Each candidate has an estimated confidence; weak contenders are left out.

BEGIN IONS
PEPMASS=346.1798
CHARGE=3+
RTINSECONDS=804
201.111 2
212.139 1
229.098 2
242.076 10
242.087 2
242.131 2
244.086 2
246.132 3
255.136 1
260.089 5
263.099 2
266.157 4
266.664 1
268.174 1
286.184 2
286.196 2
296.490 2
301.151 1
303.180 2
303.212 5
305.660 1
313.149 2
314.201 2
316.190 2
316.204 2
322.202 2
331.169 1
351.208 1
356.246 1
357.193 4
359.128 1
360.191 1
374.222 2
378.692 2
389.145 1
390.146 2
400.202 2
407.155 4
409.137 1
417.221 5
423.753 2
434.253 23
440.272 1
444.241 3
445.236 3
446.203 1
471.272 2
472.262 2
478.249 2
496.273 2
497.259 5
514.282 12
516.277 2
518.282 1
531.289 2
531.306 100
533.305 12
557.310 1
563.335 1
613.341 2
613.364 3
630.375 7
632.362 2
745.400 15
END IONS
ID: FGSDVPMKR, probability 0.99
Modifications: none; Monoisotopic mass: 1035.5172 Da; Intensity explained: 65%; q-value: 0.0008; Neutral mass: 1035.518 Da; Specificity: one end was not made by the enzyme; Residues whose order the peaks leave open: F1-S3, K8-R9
Assignments: 303.21: y2; 434.25: y3; 531.31: y4; 266.16: y4^2+; 630.38: y5; 745.40: y6; 407.16: b4; 286.18: y2-17; 514.28: y4-17; 389.15: b4-18; 229.10: internal PM; 242.08: internal GSD-18; 260.09: internal GSD; 357.19: internal PMK

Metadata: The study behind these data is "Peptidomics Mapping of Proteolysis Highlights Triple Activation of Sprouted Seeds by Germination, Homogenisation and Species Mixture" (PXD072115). Instrument = timsTOF Pro.